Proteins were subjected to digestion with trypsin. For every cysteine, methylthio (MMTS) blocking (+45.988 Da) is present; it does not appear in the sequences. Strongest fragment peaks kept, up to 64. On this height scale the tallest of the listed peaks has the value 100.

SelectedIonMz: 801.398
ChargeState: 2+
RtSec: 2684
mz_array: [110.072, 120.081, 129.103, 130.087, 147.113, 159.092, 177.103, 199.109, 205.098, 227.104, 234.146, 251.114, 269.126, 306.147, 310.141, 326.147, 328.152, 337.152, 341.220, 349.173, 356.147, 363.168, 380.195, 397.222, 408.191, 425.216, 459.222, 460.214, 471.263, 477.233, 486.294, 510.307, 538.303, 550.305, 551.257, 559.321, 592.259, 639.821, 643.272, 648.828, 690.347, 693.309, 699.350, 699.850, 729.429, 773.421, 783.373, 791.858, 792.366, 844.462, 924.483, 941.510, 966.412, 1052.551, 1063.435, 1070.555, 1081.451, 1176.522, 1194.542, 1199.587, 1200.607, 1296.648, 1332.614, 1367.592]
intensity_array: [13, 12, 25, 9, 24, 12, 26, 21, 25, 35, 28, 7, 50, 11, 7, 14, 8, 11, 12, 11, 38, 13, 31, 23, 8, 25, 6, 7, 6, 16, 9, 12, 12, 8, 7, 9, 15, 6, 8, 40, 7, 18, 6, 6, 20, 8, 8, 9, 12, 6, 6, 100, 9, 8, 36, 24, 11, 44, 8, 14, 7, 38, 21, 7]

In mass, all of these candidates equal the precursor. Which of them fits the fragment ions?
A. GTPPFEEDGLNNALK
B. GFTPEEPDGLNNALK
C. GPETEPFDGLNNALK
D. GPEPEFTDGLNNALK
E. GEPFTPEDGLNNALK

Answer: B

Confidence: 90%
Matched peaks: {"imm(F)": 120.08, "y1-18": 129.10, "y1-17": 130.09, "y1": 147.11, "a2": 177.10, "b2": 205.10, "b3": 306.15, "internal TPE-18": 310.14, "internal TPE": 328.15, "internal PEE": 356.15, "y9^2": 471.26, "y5": 559.32, "y12-18^2": 639.82, "b6-18": 643.27, "y12^2": 648.83, "y13-18^2": 690.35, "y13^2": 699.35, "y13^2 13C": 699.85, "y7": 729.43, "y8": 844.46, "y9-17": 924.48, "y9": 941.51, "y10-18": 1052.55, "y10": 1070.56, "y11": 1199.59, "y12": 1296.65}